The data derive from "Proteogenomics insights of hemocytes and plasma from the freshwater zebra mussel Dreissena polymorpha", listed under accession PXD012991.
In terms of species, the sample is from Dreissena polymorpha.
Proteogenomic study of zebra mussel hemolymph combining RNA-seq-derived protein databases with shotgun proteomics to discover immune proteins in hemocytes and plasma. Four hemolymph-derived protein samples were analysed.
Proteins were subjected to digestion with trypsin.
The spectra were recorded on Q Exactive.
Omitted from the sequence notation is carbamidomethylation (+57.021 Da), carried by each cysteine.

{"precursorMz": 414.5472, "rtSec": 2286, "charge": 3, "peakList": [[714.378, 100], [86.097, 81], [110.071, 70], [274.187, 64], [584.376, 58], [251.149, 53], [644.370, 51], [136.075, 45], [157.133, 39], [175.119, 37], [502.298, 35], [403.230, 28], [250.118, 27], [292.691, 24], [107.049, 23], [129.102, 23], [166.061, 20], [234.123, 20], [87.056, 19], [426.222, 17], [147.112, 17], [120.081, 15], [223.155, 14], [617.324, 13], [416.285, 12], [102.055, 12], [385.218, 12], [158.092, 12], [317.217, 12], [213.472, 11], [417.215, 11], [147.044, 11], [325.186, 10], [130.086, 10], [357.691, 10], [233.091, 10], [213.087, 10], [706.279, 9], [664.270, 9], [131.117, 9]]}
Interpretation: NYLHPDVEVR
Probability correct: 99%
Molecular formula: C55H84N16O17; Calculated mass: 1240.6200 Da; Matched intensity: 63%; Bonds covered: 7 of 9; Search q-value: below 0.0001; Organism: Dreissena polymorpha
Assigned peaks: 175.119 = y1 | 274.187 = y2 | 403.230 = y3 | 502.298 = y4 | 617.324 = y5 | 714.378 = y6 | 357.691 = y6++ | 426.222 = y7++ | 158.092 = y1-NH3 | 385.218 = y3-H2O | 417.215 = y7-H2O++ | 87.056 = a1 | 250.118 = a2 | 213.087 = internal PD | 223.155 = internal LH-CO | 251.149 = internal LH | 86.097 = L/I immonium | 102.055 = E immonium | 110.071 = H immonium | 136.075 = Y immonium